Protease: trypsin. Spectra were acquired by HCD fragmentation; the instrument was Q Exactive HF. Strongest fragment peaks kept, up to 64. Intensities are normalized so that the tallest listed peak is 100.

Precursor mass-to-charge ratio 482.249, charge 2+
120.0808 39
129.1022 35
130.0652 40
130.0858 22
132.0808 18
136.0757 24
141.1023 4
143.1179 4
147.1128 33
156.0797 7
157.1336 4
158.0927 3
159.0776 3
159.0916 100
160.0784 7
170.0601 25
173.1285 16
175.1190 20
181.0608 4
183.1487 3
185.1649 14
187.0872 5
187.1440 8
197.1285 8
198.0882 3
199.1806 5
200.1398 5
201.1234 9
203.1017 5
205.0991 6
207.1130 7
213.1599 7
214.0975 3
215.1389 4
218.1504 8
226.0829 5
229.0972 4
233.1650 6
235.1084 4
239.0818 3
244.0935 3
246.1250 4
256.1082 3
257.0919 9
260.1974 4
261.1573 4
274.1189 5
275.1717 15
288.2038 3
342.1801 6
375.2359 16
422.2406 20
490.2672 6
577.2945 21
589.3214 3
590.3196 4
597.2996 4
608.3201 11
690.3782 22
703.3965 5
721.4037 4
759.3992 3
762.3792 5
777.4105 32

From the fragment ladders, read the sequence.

Neutral mass 962.483 Da (precursor m/z 482.249, 2+).

y series, reading in from the C-terminus, initial value water plus a proton (19.018):
y1 175.1190: +156.1012 = R
y2 288.2038: +113.0848 = L/I
y3 375.2359: +87.0321 = S
y4 490.2672: +115.0313 = D
y5 577.2945: +87.0273 = S
y6 690.3782: +113.0837 = L/I
y7 777.4105: +87.0323 = S
Intact peptide (MH+) less the final y ion: 186.08 = W

Answer: the peptide is WSLSDSLR, with calculated mass 962.482 Da. These steps cannot tell L from I.

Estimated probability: 99%
Ions assigned: y1-NH3 at 158.0927, W immonium at 159.0916, y1 at 175.1190, a2 at 246.1250, b2-H2O at 256.1082, b2 at 274.1189, y2 at 288.2038, y3 at 375.2359, y4 at 490.2672, y5 at 577.2945, y6 at 690.3782, y7-H2O at 759.3992, y7 at 777.4105